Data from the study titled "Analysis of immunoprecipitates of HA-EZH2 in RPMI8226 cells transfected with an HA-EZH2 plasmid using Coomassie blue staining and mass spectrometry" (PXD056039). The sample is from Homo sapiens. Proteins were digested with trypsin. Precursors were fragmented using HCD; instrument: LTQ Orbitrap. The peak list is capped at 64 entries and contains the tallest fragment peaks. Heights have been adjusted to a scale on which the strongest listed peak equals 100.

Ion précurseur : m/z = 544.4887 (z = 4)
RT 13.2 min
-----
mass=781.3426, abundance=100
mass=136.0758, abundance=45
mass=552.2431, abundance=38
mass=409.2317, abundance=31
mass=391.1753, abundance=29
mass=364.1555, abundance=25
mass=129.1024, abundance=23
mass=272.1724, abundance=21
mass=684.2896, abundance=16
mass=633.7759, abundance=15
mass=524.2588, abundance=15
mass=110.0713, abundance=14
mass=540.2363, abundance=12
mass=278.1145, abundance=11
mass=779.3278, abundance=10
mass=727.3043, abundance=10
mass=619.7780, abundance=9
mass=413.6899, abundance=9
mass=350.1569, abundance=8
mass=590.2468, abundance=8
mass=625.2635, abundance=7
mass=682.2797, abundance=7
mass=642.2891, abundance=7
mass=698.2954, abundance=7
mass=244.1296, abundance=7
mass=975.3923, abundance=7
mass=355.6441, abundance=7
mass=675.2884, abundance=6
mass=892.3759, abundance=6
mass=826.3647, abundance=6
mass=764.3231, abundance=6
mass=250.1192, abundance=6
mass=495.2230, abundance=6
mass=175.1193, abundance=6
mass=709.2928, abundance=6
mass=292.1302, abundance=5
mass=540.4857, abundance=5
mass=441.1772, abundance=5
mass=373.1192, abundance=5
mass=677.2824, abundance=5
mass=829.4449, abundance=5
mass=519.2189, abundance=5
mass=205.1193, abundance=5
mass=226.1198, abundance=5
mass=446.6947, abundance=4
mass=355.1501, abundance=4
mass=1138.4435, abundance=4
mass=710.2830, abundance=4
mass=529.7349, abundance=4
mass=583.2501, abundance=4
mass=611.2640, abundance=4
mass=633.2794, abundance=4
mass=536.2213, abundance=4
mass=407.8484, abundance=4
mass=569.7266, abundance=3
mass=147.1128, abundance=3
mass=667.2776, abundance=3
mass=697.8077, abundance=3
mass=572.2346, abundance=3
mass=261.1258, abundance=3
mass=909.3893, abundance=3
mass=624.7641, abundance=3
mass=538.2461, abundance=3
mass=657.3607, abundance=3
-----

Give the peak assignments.
175.1193	y1 +R
272.1724	y2 +P
409.2317	y3 +H
205.1193	y3 2+
524.2588	y4 +D
684.2896	y5 +C(cam)
781.3426	y6 +P
391.1753	y6 2+
675.2884	y10 2+
244.1296	b2 +KD
590.2468	b6
727.3043	b7 +H
364.1555	b7 2+
826.3647	b8 +V
413.6899	b8 2+
495.2230	b9 2+ +Y
552.2431	b10 2+ +N
633.7759	b11 2+ +Y
697.8077	b12 2+ +Q
764.3231	y6-NH3
892.3759	y7-NH3
446.6947	y7-NH3 2+
226.1198	b2-H2O
572.2346	b6-H2O
709.2928	b7-H2O
710.2830	b7-NH3
355.1501	b7-H2O 2+
355.6441	b7-NH3 2+
624.7641	b11-H2O 2+
625.2635	b11-NH3 2+
540.2363	prec-NH3 4+
250.1192	internal-YN-CO
278.1145	internal-YN
292.1302	internal-YQ
373.1192	internal-PC(cam)D
441.1772	internal-YNY
110.0713	imm(H)
136.0758	imm(Y)
540.4857	prec-NH3 4+ 13C

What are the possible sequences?
KDGSSN(deam)HVYNYQPC(cam)DHPR
Assignment confidence: fairly high, 95%